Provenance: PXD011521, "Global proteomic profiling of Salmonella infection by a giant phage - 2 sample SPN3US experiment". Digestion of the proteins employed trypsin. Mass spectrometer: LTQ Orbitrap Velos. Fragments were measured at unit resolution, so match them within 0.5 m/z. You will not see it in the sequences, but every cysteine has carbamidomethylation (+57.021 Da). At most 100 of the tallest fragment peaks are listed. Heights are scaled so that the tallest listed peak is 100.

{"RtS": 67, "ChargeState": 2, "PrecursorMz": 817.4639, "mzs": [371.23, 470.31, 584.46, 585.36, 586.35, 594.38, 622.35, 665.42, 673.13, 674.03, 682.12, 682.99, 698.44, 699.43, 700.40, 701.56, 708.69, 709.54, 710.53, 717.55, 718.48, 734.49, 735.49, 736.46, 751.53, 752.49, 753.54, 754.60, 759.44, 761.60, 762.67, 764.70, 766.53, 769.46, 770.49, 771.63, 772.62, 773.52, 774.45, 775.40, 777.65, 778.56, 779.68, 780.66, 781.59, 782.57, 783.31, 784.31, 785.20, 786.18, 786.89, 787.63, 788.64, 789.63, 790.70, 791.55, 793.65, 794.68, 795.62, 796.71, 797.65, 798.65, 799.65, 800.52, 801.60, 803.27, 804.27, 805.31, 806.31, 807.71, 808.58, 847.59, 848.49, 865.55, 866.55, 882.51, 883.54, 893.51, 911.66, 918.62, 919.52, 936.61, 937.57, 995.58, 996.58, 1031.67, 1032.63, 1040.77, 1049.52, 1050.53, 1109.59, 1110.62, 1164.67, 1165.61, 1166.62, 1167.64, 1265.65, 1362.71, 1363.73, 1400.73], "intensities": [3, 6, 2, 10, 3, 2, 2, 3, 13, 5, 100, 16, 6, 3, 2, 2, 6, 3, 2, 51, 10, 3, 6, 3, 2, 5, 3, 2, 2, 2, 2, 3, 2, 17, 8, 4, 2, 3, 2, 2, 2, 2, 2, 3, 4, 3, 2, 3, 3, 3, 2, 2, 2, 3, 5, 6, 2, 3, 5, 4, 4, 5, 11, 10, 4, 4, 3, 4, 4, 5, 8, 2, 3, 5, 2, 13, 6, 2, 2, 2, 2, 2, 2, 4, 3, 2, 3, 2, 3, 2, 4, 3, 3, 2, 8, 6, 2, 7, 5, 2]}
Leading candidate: SLAPVGNLIALDVHSK [99%]
Measured neutral mass: 1632.913 Da
Assigned peaks: 371.23 = y3, 470.31 = y4, 585.36 = y5, 586.35 = y5 13C, 622.35 = b7-NH3, 673.13 = y13-H2O²⁺, 682.12 = y13²⁺, 698.44 = y6, 699.43 = y6 13C, 717.55 = y14²⁺, 734.49 = b8-H2O, 735.49 = b8-NH3, 736.46 = b8-NH3 13C, 751.53 = y7-H2O, 752.49 = b8, 753.54 = b8 13C, 769.46 = y7, 770.49 = y7 13C, 808.58 = parent-H2O²⁺, 847.59 = b9-H2O, 848.49 = b9-NH3, 882.51 = y8, 883.54 = y8 13C, 918.62 = b10-H2O, 936.61 = b10, 995.58 = y9, 996.58 = y9 13C, 1031.67 = b11-H2O, 1032.63 = b11-NH3, 1109.59 = y10, 1110.62 = y10 13C, 1164.67 = b12, 1165.61 = b12 13C, 1166.62 = y11, 1167.64 = y11 13C, 1362.71 = y13, 1363.73 = y13 13C, 1400.73 = b14